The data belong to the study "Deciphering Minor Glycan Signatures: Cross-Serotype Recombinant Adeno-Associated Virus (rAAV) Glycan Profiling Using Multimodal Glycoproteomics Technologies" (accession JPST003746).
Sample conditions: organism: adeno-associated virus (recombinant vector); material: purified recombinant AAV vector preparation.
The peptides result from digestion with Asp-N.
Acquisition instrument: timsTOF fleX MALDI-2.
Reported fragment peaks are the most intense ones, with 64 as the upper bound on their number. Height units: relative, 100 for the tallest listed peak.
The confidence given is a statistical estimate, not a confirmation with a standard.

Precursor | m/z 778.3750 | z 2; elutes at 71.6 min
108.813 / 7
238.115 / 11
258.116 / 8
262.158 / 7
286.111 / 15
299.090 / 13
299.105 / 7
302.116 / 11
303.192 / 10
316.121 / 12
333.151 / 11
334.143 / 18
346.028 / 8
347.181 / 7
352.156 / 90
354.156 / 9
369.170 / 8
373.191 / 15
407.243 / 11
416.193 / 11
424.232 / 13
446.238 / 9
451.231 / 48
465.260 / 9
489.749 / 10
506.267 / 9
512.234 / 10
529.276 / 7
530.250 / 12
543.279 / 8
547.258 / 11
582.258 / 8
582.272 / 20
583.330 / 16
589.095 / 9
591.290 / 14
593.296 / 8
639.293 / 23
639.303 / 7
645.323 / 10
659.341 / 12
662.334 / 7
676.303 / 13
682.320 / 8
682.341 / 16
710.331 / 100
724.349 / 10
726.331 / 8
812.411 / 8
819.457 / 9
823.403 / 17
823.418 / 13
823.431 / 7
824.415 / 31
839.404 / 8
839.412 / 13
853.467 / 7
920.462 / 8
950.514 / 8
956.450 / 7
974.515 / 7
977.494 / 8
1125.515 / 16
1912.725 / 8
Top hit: DVHVMGALPGM[Oxidation]VWQ
Confidence in the match: 99%
Competing matches: none
Modified residues: oxidation on M11
Intensity explained: 39%
Observed mass: 1554.735 Da
Order not shown by the fragments: D1-H3, M11-V12, W13-Q14
Ions assigned:
108.813 / 7 (?)
238.115 / 11 (?)
258.116 / 8 (?)
262.158 / 7 (?)
286.111 / 15 (?)
299.090 / 13 (?)
299.105 / 7 (?)
302.116 / 11 (int PGM[Oxidation])
303.192 / 10 (?)
316.121 / 12 (?)
333.151 / 11 (y2)
334.143 / 18 (?)
346.028 / 8 (?)
347.181 / 7 (?)
352.156 / 90 (b3)
354.156 / 9 (?)
369.170 / 8 (?)
373.191 / 15 (int MGAL)
407.243 / 11 (?)
416.193 / 11 (?)
424.232 / 13 (?)
446.238 / 9 (?)
451.231 / 48 (b4)
465.260 / 9 (?)
489.749 / 10 (?)
506.267 / 9 (?)
512.234 / 10 (?)
529.276 / 7 (?)
530.250 / 12 (?)
543.279 / 8 (?)
547.258 / 11 (?)
582.258 / 8 (?)
582.272 / 20 (b5)
583.330 / 16 (?)
589.095 / 9 (?)
591.290 / 14 (?)
593.296 / 8 (?)
639.293 / 23 (b6)
639.303 / 7 (?)
645.323 / 10 (?)
659.341 / 12 (?)
662.334 / 7 (?)
676.303 / 13 (?)
682.320 / 8 (?)
682.341 / 16 (?)
710.331 / 100 (b7)
724.349 / 10 (?)
726.331 / 8 (?)
812.411 / 8 (?)
819.457 / 9 (?)
823.403 / 17 (?)
823.418 / 13 (b8)
823.431 / 7 (?)
824.415 / 31 (?)
839.404 / 8 (?)
839.412 / 13 (?)
853.467 / 7 (?)
920.462 / 8 (b9)
950.514 / 8 (?)
956.450 / 7 (?)
974.515 / 7 (?)
977.494 / 8 (b10)
1125.515 / 16 (?)
1912.725 / 8 (?)